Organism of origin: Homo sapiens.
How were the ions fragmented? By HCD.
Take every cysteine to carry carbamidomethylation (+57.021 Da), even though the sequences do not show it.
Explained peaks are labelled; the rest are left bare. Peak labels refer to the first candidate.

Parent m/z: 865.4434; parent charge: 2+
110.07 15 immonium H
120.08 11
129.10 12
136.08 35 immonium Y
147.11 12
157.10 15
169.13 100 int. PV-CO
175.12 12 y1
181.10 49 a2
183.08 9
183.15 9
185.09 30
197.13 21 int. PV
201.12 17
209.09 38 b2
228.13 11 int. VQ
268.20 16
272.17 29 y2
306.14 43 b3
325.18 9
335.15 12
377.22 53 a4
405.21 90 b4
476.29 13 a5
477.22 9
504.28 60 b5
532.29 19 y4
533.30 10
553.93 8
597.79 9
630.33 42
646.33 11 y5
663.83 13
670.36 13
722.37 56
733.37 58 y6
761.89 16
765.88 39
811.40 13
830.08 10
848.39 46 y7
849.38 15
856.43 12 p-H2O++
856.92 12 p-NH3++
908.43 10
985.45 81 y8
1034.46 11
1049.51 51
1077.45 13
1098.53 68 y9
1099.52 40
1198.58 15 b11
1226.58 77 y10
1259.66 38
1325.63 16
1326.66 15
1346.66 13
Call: [-17.0265]-QPPVVQLHDSNPYPR
Match probability: 90%
Could also be: none in contention
Molecular formula: C78H116N22O23
Calculated monoisotopic mass: 1728.8584 Da
Precursor error: +8.0 ppm
From protein: Collagen alpha-1(XVIII) chain (COL18A1, P39060)
Protein's organism: Homo sapiens